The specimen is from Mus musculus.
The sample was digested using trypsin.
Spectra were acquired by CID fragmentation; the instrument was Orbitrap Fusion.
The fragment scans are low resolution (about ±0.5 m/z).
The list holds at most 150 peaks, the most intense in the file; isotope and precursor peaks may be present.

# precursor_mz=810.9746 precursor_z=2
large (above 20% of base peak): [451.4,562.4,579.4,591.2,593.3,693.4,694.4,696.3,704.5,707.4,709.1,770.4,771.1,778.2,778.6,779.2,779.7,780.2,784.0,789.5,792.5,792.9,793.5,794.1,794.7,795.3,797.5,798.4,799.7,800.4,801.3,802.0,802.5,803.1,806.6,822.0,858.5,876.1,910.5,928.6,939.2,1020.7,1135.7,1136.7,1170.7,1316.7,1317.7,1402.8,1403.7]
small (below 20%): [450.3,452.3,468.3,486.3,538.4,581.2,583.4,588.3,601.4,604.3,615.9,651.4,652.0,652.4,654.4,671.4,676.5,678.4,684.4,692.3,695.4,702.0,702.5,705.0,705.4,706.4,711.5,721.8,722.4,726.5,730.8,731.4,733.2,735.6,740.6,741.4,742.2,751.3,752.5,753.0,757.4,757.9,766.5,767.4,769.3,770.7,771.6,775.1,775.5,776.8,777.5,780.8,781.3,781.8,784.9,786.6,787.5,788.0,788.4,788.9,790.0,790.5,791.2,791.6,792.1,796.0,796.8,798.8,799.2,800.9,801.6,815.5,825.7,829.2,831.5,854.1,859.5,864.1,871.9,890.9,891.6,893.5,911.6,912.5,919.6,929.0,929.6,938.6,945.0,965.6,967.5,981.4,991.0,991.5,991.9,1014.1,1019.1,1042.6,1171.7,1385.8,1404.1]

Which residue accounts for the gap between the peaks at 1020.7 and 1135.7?
The gap amounts to 115.0; the matching residue is aspartate (D) at residue mass 115.0.

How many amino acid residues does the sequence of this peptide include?
12 residues long.

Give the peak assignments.
451.4 = y1, 452.3 = y1 iso1, 468.3 = b5-H2O, 486.3 = b5, 562.4 = y2-NH3, 579.4 = y2, 601.4 = b6, 676.5 = y3-NH3, 684.4 = b7-H2O, 693.4 = y3, 694.4 = y3 iso1, 797.5 = b8-H2O, 798.4 = b8-H2O iso1, 802.0 = parent-H2O++, 806.6 = y4, 815.5 = b8, 919.6 = y5, 928.6 = b9, 1020.7 = y6, 1042.6 = b10, 1135.7 = y7, 1136.7 = y7 iso1, 1170.7 = b11, 1171.7 = b11 iso1

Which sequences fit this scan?
  TSIAIDTIINQK[+304.2054] | 99%

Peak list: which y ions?
y1, y2, y3, y4, y5, y6 and y7.

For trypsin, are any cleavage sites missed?
Zero missed sites.

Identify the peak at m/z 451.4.
What appears at m/z 451.4 is y1, namely the last residue (K), charge 1+.